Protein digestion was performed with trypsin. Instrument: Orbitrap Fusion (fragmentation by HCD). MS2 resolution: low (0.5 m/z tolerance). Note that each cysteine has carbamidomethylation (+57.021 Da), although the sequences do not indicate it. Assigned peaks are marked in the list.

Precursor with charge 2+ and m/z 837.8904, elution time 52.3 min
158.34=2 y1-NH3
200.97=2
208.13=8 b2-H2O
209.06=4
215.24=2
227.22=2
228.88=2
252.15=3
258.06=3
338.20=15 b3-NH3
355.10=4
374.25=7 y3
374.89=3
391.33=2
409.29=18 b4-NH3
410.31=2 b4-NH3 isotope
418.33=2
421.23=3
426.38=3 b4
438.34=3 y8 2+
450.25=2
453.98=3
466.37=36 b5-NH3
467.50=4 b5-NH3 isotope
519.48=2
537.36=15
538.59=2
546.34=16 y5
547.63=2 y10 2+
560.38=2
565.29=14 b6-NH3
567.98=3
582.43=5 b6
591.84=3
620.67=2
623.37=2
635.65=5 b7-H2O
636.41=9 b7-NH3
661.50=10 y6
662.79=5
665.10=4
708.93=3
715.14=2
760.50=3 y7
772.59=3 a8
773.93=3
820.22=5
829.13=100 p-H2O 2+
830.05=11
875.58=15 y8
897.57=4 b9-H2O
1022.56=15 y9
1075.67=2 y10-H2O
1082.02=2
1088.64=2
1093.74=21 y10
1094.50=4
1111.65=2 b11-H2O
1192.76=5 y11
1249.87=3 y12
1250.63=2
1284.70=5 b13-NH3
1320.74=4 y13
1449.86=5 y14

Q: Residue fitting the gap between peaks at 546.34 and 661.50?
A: The spacing comes out at 115.16. That corresponds to aspartate (D), residue mass 115.03.

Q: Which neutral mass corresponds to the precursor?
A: Take the m/z, subtract 1.00728, multiply what remains by 2, and you get 1673.766 Da.

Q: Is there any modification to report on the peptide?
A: No, none.

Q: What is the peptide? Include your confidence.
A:
1) QPEAGVAFDVDGDQAR (confidence 99%)